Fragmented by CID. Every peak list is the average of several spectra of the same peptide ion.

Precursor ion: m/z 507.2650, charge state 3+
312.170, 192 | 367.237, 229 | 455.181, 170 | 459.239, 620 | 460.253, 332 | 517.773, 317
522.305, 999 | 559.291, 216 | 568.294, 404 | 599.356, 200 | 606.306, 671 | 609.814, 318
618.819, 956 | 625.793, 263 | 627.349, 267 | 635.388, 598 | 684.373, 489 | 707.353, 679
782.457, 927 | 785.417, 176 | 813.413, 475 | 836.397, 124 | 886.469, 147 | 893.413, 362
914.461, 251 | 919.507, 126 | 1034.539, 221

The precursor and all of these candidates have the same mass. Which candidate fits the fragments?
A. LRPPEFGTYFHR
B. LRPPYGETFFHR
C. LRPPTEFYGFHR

Choose B, LRPPYGETFFHR. For the b and y ions, the match counts are 4 for A, 12 for B and 4 for C.

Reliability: 0.99
What each peak is:
y(2) 312.170
b(3) 367.237
y(3) 459.239
a(5) 599.356
y(4) 606.306
y(10)^2+ 625.793
b(5) 627.349
b(6) 684.373
y(5) 707.353
a(7) 785.417
b(7) 813.413
y(6) 836.397
a(8) 886.469
y(7) 893.413
b(8) 914.461